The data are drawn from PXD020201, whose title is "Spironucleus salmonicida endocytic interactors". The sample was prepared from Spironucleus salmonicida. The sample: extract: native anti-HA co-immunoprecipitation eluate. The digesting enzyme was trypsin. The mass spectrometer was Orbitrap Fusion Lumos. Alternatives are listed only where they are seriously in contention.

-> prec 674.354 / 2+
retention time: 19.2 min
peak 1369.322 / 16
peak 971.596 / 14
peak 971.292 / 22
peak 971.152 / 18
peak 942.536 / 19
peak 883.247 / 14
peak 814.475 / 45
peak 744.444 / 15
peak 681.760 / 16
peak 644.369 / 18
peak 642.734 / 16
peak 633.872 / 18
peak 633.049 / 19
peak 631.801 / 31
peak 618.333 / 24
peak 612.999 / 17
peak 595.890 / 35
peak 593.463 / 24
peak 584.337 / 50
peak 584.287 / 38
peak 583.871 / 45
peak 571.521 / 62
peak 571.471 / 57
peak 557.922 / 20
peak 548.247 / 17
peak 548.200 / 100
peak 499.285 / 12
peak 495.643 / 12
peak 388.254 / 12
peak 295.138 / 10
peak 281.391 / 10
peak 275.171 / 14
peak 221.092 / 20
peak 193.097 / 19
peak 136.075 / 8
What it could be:
1. GYGQQAVQQLQK (confidence 0.99)
Calculated mass: 1346.6943 Da
Intensity explained: 19%
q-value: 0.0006
Observed mass: 1346.693 Da
Annotated peaks:
peak 1369.322 / 16 <?>
peak 971.596 / 14 <?>
peak 971.292 / 22 <?>
peak 971.152 / 18 <?>
peak 942.536 / 19 <y8>
peak 883.247 / 14 <?>
peak 814.475 / 45 <y7>
peak 744.444 / 15 <?>
peak 681.760 / 16 <?>
peak 644.369 / 18 <y5>
peak 642.734 / 16 <?>
peak 633.872 / 18 <?>
peak 633.049 / 19 <?>
peak 631.801 / 31 <?>
peak 618.333 / 24 <?>
peak 612.999 / 17 <?>
peak 595.890 / 35 <?>
peak 593.463 / 24 <?>
peak 584.337 / 50 <?>
peak 584.287 / 38 <?>
peak 583.871 / 45 <?>
peak 571.521 / 62 <?>
peak 571.471 / 57 <?>
peak 557.922 / 20 <?>
peak 548.247 / 17 <?>
peak 548.200 / 100 <?>
peak 499.285 / 12 <y4-NH3>
peak 495.643 / 12 <?>
peak 388.254 / 12 <y3>
peak 295.138 / 10 <?>
peak 281.391 / 10 <?>
peak 275.171 / 14 <y2>
peak 221.092 / 20 <b2>
peak 193.097 / 19 <a2>
peak 136.075 / 8 <Y immonium>